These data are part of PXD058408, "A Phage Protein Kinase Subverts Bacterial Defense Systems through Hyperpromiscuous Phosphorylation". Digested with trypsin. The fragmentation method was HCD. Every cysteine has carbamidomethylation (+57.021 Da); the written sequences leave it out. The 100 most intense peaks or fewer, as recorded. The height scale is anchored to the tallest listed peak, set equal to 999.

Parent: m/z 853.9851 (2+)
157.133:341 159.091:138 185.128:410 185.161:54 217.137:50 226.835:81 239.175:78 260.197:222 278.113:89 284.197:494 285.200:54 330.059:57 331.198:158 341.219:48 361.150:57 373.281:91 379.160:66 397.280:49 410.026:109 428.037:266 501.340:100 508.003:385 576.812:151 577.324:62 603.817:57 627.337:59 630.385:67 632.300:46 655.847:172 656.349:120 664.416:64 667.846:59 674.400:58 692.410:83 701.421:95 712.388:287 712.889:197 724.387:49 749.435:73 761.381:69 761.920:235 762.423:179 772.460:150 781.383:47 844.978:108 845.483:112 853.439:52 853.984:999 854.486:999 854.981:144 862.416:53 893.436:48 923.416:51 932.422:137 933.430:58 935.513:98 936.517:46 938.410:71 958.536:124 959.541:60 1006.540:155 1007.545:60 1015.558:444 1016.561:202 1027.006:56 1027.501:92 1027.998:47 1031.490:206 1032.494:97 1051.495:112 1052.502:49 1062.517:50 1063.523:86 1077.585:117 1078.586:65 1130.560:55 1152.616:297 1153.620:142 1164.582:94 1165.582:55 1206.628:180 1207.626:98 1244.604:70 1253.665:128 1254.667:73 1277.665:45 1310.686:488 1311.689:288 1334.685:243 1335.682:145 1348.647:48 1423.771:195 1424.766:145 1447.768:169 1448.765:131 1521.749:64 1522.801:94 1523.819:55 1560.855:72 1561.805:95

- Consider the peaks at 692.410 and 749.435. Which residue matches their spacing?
  A gap of 57.025 fits glycine (G), residue mass 57.021.

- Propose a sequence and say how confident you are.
  AIVIGTHGWAAEQLLK (secure)

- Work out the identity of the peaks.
  157.133,a_2
159.091,Imm-W
185.128,b_2
260.197,y_2
284.197,b_3
285.200,b_3 iso1
373.281,y_3
397.280,b_4
501.340,y_4
576.812,y_10^2
603.817,b_12^2
627.337,y_11^2
630.385,y_5
655.847,y_12^2
656.349,y_12^2 iso1
664.416,a_7
667.846,b_13^2
674.400,b_7-H2O
692.410,b_7
701.421,y_6
712.388,y_13^2
712.889,y_13^2 iso1
724.387,b_14^2
749.435,b_8
761.920,y_14^2
762.423,y_14^2 iso1
772.460,y_7
844.978,precursor-H2O^2
845.483,precursor-H2O^2 iso1
853.984,precursor^2
854.486,precursor^2 iso1
854.981,precursor^2 iso2
935.513,b_9
936.517,b_9 iso1
958.536,y_8
959.541,y_8 iso1
1006.540,b_10
1007.545,b_10 iso1
1015.558,y_9
1016.561,y_9 iso1
1077.585,b_11
1078.586,b_11 iso1
1152.616,y_10
1153.620,y_10 iso1
1206.628,b_12
1207.626,b_12 iso1
1253.665,y_11
1254.667,y_11 iso1
1310.686,y_12
1311.689,y_12 iso1
1334.685,b_13
1335.682,b_13 iso1
1423.771,y_13
1424.766,y_13 iso1
1447.768,b_14
1448.765,b_14 iso1
1560.855,b_15